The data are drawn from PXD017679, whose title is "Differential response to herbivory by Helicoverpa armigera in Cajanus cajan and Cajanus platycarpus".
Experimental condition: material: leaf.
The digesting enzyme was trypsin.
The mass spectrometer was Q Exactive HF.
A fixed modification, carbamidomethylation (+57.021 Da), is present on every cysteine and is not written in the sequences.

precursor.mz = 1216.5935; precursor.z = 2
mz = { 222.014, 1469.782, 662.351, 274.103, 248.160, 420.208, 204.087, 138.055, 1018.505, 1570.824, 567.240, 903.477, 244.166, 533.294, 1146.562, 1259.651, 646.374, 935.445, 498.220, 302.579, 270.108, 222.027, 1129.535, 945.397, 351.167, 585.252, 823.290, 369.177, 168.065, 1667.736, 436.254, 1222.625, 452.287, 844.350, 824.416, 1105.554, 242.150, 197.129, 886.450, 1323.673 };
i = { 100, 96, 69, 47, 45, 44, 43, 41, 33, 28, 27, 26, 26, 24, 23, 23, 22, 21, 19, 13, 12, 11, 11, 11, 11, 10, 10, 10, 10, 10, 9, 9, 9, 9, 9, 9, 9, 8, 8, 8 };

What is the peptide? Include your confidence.
QLSGESMETPLLQDQELLGDTK
Match confidence: confident, 99%

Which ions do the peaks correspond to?
y2+: 248.160
y4+: 420.208
y5+: 533.294
y6+: 646.374
y8+: 903.477
y9+: 1018.505
y10+: 1146.562
y11+: 1259.651
y13+: 1469.782
y14+: 1570.824
b2+: 242.150
y8-NH3+: 886.450
y10-NH3+: 1129.535
b4-NH3+: 369.177
b5-NH3+: 498.220
b6-NH3+: 585.252
b8-H2O+: 844.350
b9-H2O+: 945.397
internal-SGE: 274.103
internal-PLLQ: 452.287